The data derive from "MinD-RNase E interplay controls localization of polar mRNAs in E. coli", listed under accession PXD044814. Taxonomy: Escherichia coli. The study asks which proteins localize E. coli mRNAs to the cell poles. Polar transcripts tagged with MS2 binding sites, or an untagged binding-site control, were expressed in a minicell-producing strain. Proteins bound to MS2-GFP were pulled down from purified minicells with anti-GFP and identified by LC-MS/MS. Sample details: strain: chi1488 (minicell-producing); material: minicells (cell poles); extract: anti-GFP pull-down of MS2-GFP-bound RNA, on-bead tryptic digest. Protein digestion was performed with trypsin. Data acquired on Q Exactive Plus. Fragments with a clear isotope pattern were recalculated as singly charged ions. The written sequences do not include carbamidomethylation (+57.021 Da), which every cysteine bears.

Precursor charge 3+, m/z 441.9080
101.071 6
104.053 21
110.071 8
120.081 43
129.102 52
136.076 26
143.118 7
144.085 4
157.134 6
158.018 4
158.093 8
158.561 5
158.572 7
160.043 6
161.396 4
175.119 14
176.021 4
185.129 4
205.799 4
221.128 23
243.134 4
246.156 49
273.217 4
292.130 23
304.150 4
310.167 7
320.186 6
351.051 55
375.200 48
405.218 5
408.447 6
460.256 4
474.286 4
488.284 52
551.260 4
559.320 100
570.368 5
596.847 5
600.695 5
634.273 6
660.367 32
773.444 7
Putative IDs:
  MKYQLTALEAR: 99%
PTMs: none
Elemental formula: C58H98N16O17S
Calculated monoisotopic mass: 1322.7017 Da
Precursor error: +0.4 ppm
Bonds covered: 7 of 10
Source protein: UPF0502 protein YceH (yceH, Q8X8M9)
Protein positions: 1-11
Taxon: Escherichia coli
Peak annotations: {"y5": 559.32, "y4": 488.28, "y2": 246.16, "y3": 375.20, "y6": 660.37, "imm(Y)": 136.08, "int. YQ": 292.13, "imm(M)": 104.05, "y1": 175.12, "y1-NH3": 158.09, "y7": 773.44, "imm(Q)": 101.07, "int. AL-CO": 157.13, "b4": 551.26, "int. LE": 243.13, "int. AL": 185.13}